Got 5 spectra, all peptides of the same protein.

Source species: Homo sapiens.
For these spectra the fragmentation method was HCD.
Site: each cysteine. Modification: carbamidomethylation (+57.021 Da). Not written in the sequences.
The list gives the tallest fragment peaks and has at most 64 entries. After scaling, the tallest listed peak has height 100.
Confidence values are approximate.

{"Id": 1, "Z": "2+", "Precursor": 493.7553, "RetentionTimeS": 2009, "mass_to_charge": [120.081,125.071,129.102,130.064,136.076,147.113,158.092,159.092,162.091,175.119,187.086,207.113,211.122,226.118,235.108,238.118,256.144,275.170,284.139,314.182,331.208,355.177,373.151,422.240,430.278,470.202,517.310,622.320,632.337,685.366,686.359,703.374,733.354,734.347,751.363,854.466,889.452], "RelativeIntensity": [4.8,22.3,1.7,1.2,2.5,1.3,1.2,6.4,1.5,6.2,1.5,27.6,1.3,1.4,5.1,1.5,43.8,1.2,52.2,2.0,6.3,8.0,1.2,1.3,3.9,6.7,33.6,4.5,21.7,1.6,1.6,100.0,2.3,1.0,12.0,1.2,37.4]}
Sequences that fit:
* PWADSVGVR (prob. 99%)
Explained peaks:
* 175.119 = y1
* 331.208 = y3
* 430.278 = y4
* 517.310 = y5
* 632.337 = y6
* 703.374 = y7
* 889.452 = y8
* 284.139 = b2
* 355.177 = b3
* 470.202 = b4
* 158.092 = y1-NH3
* 314.182 = y3-NH3
* 685.366 = y7-H2O
* 256.144 = a2
* 373.151 = internal WAD
* 159.092 = imm(W)

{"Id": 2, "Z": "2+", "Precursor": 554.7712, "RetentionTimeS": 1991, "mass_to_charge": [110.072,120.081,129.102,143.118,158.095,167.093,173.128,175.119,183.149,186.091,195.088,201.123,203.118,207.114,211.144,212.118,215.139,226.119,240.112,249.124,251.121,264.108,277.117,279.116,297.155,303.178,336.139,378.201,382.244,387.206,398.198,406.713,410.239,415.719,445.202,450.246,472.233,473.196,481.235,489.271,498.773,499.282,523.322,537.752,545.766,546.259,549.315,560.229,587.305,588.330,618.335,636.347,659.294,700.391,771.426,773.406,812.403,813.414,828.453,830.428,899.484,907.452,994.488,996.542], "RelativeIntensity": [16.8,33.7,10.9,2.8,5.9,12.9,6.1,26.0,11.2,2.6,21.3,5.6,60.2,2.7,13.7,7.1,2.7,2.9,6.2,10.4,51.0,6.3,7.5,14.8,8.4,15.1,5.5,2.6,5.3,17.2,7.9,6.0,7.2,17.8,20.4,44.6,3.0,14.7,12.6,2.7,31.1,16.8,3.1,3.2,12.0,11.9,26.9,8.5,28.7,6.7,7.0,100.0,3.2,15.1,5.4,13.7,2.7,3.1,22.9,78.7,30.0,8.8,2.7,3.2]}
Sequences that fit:
* FMGHSVFQR (prob. 99%)
Explained peaks:
* 175.119 = y1
* 303.178 = y2
* 450.246 = y3
* 549.315 = y4
* 636.347 = y5
* 773.406 = y6
* 387.206 = y6++
* 830.428 = y7
* 415.719 = y7++
* 481.235 = y8++
* 279.116 = b2
* 336.139 = b3
* 473.196 = b4
* 560.229 = b5
* 659.294 = b6
* 158.095 = y1-NH3
* 618.335 = y5-H2O
* 378.201 = y6-H2O++
* 406.713 = y7-H2O++
* 472.233 = y8-H2O++
* 251.121 = a2
* 445.202 = a4
* 545.766 = precursor-H2O++
* 546.259 = precursor-NH3++
* 167.093 = internal GH-CO
* 195.088 = internal GH
* 110.072 = imm(H)
* 120.081 = imm(F)

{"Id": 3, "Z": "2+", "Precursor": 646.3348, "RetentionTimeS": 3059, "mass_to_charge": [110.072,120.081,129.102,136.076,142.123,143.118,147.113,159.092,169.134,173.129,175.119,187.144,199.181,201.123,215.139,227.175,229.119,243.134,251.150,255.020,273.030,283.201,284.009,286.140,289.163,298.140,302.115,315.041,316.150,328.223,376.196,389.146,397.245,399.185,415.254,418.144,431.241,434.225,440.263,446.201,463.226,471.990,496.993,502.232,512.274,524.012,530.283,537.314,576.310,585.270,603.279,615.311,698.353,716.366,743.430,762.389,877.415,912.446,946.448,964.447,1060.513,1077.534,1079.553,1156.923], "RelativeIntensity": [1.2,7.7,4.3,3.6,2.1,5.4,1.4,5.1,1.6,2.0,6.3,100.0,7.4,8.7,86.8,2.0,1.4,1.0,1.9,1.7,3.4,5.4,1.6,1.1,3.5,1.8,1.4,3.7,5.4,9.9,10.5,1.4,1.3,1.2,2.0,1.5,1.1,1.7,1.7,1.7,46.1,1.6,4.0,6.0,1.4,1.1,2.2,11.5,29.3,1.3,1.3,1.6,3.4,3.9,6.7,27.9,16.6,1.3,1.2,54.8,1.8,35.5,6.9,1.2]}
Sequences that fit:
* TLISDWISSNR (prob. 99%)
Explained peaks:
* 175.119 = y1
* 289.163 = y2
* 376.196 = y3
* 463.226 = y4
* 576.310 = y5
* 762.389 = y6
* 877.415 = y7
* 964.447 = y8
* 1077.534 = y9
* 215.139 = b2
* 328.223 = b3
* 415.254 = b4
* 530.283 = b5
* 716.366 = b6
* 446.201 = y4-NH3
* 1060.513 = y9-NH3
* 397.245 = b4-H2O
* 512.274 = b5-H2O
* 698.353 = b6-H2O
* 187.144 = a2
* 173.129 = internal IS-CO
* 199.181 = internal LI-CO
* 201.123 = internal IS
* 227.175 = internal LI
* 298.140 = internal ISD-H2O
* 302.115 = internal DW
* 316.150 = internal ISD
* 389.146 = internal SDW
* 502.232 = internal ISDW
* 159.092 = imm(W)

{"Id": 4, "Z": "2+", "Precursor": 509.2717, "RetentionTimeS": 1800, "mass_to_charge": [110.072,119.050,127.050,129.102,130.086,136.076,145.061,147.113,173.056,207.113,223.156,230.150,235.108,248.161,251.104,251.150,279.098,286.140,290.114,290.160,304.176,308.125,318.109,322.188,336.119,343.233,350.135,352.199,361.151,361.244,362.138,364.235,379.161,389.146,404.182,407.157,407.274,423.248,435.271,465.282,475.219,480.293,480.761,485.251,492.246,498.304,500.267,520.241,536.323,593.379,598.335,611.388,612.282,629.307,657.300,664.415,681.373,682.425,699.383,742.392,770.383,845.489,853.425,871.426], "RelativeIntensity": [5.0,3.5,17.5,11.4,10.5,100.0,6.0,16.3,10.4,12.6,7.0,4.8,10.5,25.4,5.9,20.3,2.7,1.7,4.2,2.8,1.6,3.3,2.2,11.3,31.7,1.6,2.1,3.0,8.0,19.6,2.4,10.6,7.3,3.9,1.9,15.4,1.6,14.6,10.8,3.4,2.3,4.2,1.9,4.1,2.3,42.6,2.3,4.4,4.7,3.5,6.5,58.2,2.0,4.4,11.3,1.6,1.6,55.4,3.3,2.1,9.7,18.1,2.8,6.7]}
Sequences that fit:
* GDYALHITK (prob. 99%)
Explained peaks:
* 147.113 = y1
* 248.161 = y2
* 361.244 = y3
* 498.304 = y4
* 611.388 = y5
* 682.425 = y6
* 845.489 = y7
* 423.248 = y7++
* 480.761 = y8++
* 173.056 = b2
* 336.119 = b3
* 407.157 = b4
* 520.241 = b5
* 657.300 = b6
* 770.383 = b7
* 871.426 = b8
* 129.102 = y1-H2O
* 130.086 = y1-NH3
* 230.150 = y2-H2O
* 343.233 = y3-H2O
* 480.293 = y4-H2O
* 593.379 = y5-H2O
* 664.415 = y6-H2O
* 318.109 = b3-H2O
* 389.146 = b4-H2O
* 853.425 = b8-H2O
* 145.061 = a2
* 308.125 = a3
* 379.161 = a4
* 492.246 = a5
* 629.307 = a6
* 742.392 = a7
* 500.267 = precursor-H2O++
* 207.113 = internal YA-CO
* 223.156 = internal LH-CO
* 235.108 = internal YA
* 251.104 = internal DY-CO
* 251.150 = internal LH
* 279.098 = internal DY
* 322.188 = internal ALH
* 350.135 = internal DYA
* 352.199 = internal HIT
* 364.235 = internal LHI
* 435.271 = internal ALHI
* 465.282 = internal LHIT
* 485.251 = internal YALH
* 110.072 = imm(H)
* 136.076 = imm(Y)

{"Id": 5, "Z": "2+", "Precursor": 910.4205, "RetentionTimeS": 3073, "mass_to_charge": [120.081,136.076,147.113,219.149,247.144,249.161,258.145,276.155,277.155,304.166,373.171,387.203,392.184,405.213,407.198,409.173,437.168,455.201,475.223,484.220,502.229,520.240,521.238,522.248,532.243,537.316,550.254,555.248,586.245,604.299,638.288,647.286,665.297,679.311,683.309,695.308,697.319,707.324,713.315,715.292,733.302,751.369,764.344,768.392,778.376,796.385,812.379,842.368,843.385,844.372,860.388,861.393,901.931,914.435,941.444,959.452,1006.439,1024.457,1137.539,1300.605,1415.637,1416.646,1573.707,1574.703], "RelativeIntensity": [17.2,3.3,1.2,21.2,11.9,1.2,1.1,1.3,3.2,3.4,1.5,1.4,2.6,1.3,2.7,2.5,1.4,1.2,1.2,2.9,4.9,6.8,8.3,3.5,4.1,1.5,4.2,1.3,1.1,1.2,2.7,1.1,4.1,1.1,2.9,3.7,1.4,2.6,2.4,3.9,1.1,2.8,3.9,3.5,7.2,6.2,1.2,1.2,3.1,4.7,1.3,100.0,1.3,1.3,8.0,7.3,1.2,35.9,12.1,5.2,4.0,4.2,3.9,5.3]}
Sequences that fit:
* FVGTDYLYPGWNMEK (prob. 99%)
Explained peaks:
* 147.113 = y1
* 276.155 = y2
* 407.198 = y3
* 521.238 = y4
* 707.324 = y5
* 764.344 = y6
* 861.393 = y7
* 1024.457 = y8
* 1137.539 = y9
* 1300.605 = y10
* 1415.637 = y11
* 1573.707 = y13
* 247.144 = b2
* 304.166 = b3
* 405.213 = b4
* 520.240 = b5
* 683.309 = b6
* 796.385 = b7
* 959.452 = b8
* 258.145 = y2-H2O
* 843.385 = y7-H2O
* 844.372 = y7-NH3
* 1006.439 = y8-H2O
* 387.203 = b4-H2O
* 502.229 = b5-H2O
* 665.297 = b6-H2O
* 778.376 = b7-H2O
* 941.444 = b8-H2O
* 219.149 = a2
* 768.392 = a7
* 249.161 = internal YL-CO
* 277.155 = internal YL
* 373.171 = internal VGTD
* 392.184 = internal DYL
* 437.168 = internal GTDY
* 455.201 = internal PGWN
* 555.248 = internal DYLY
* 586.245 = internal PGWNM
* 715.292 = internal PGWNME
* 120.081 = imm(F)
* 136.076 = imm(Y)
* 1416.646 = y11 isotope
* 1574.703 = y13 isotope

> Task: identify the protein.
Thyrotropin-releasing hormone-degrading ectoenzyme (TRHDE, Q9UKU6).

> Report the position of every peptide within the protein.
PWADSVGVR (63-71), GDYALHITK (411-419), FVGTDYLYPGWNMEK (516-530), FMGHSVFQR (585-593), TLISDWISSNR (880-890).

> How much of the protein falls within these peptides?
5% coverage, from 53 of 1069 residues.